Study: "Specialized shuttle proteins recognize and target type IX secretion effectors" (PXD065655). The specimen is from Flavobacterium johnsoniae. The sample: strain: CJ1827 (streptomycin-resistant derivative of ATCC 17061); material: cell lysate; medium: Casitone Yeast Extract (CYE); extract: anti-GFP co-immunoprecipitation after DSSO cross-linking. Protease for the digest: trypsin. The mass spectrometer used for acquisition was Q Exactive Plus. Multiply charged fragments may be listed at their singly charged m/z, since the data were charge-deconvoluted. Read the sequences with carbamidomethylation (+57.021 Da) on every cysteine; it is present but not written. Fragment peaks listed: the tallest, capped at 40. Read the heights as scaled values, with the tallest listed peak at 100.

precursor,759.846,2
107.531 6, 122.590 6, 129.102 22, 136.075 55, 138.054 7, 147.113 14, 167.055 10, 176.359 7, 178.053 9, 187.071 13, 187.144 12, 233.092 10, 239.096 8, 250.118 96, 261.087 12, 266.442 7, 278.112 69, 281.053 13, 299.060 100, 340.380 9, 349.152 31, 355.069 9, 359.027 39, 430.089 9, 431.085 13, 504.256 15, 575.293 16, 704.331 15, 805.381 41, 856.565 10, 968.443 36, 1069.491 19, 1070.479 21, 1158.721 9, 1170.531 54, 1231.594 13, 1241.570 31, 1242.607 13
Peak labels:
147.113,y(1) +K
504.256,y(4) +NGW
575.293,y(5) +A
704.331,y(6) +E
805.381,y(7) +T
968.443,y(8) +Y
1069.491,y(9) +T
1170.531,y(10) +T
1241.570,y(11) +A
278.112,b(2) +NY
349.152,b(3) +A
129.102,y(1)-H2O
261.087,b(2)-NH3
250.118,a(2)
136.075,Imm-Y
Best hit: NYATTYTEANGWK
Probability: 0.99
Modifications: none
Molecular formula: C68H95N17O23
Calculated mass: 1517.6787 Da
Bond coverage: 9 of 12
Measured neutral mass: 1517.677 Da
Order not shown by the fragments: N1-Y2, N10-W12